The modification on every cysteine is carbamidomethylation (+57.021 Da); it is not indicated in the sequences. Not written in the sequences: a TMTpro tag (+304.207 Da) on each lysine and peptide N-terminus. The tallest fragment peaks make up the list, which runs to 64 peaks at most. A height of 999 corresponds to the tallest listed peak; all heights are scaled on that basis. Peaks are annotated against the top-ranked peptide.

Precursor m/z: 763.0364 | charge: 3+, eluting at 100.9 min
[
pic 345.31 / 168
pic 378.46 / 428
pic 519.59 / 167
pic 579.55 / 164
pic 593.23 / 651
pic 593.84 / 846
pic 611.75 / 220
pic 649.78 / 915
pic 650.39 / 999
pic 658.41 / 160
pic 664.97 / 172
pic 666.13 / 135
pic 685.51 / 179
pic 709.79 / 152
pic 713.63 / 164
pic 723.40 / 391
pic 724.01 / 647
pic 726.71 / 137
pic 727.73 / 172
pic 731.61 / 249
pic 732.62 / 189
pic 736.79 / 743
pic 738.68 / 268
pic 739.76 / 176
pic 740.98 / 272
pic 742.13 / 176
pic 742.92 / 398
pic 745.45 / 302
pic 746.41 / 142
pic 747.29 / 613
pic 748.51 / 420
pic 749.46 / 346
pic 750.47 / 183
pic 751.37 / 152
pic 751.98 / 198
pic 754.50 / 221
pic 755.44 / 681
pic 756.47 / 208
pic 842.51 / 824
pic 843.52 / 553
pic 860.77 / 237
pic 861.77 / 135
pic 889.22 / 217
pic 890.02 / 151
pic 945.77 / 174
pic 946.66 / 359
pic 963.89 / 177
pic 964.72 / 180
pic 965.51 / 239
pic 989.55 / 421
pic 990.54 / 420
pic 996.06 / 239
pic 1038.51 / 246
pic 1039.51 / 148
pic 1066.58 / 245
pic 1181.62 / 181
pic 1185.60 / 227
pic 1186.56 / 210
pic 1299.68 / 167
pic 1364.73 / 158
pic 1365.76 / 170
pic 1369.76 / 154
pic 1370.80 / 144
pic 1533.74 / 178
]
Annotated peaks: y7^2 378.46, b8^2 649.78, y6 658.41, b9^2 723.40, b4-H2O 745.45, y7 755.44, y7 M+1 756.47, y8 842.51, y8 M+1 843.52, y9 989.55, b6 1038.51, b6 M+1 1039.51, b7 1185.60, b7 M+1 1186.56, y12 1364.73
Call: NTENCDFLFSPPEVTGR (99%)
Modified residues: only the fixed ones; Chemical formula: C93[13C]7H152N24[15N]2O33S; Monoisotopic mass: 2286.0911 Da; Precursor mass error: -1.6 ppm; Bond coverage: 7 of 16; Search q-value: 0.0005; Precursor neutral mass: 2286.087 Da; Order taken from the database: N1-C5, P12-R17

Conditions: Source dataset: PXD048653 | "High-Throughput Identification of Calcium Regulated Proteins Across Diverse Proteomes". The biological material was derived from Homo sapiens. The sample: strain: HEK293T; material: cell lysate, soluble fraction after heating; treatment: thermal gradient 42-62 °C (PISA); fraction: 2. Cleavage enzyme: trypsin. Fragmentation: CID; instrument: Orbitrap Eclipse. Fragments were measured at unit resolution, so match them within 0.5 m/z.